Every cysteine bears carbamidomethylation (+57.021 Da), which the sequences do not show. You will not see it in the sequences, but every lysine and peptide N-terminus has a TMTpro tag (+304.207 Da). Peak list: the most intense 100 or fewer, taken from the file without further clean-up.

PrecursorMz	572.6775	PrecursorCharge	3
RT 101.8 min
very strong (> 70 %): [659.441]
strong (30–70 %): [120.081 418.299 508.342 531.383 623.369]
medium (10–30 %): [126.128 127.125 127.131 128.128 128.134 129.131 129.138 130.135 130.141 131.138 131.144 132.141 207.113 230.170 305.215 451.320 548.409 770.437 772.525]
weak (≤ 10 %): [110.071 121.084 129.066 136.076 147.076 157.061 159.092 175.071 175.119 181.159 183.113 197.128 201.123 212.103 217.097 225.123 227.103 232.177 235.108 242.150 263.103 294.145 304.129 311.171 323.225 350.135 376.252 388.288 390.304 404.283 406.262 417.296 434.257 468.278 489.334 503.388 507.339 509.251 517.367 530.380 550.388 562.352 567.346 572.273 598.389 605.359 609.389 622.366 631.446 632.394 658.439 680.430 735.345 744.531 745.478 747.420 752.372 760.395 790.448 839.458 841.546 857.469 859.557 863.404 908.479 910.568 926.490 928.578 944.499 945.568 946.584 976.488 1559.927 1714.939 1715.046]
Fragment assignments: 451.320 (y1 +K), 508.342 (y2 +G), 623.369 (y3 +N(+0.98)), 770.437 (y4 +F), 857.469 (y5 +S), 944.499 (y6 +S), 418.299 (b1 +L), 531.383 (b2 +L), 659.441 (b3 +Q), 772.525 (b4 +I), 859.557 (b5 +S), 946.584 (b6 +S), 605.359 (y3-H2O), 839.458 (y5-H2O), 926.490 (y6-H2O), 841.546 (b5-H2O), 928.578 (b6-H2O), 390.304 (a1), 503.388 (a2), 631.446 (a3), 744.531 (a4), 147.076 (int SS-CO), 157.061 (int SS-H2O), 175.071 (int SS), 183.113 (int IS-H2O), 201.123 (int IS), 207.113 (int SF-CO), 217.097 (int SF-H2O), 235.108 (int SF), 242.150 (int LQ), 263.103 (int FN(+0.98)), 350.135 (int SFN(+0.98)), 120.081 (imm F), 305.215 (intact tag), 126.128 (reporter ion), 127.125 (reporter ion), 127.131 (reporter ion), 128.128 (reporter ion), 128.134 (reporter ion), 129.131 (reporter ion), 129.138 (reporter ion), 130.135 (reporter ion), 130.141 (reporter ion), 131.138 (reporter ion), 131.144 (reporter ion), 132.141 (reporter ion), 121.084 (imm F isotope)
Match: LLQISSFN(+0.98)GK
Reliability: confident, 99%
Competing matches: none found
Formula: C66[13C]14H132N14[15N]4O22 | Calculated mass: 1715.0115 Da | Precursor error: -0.5 ppm | Matched intensity: 82% | Bonds covered: 9 of 9 | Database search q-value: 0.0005 | Measured neutral mass: 1715.011 Da | Order taken from the database: none

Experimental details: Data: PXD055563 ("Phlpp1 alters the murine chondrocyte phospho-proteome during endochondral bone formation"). Sample: Mus musculus. Experimental condition: material: chondrocytes; extract: total protein (unenriched); fraction: 07. Protein cleavage by trypsin. Analysis was carried out on Orbitrap Fusion Lumos.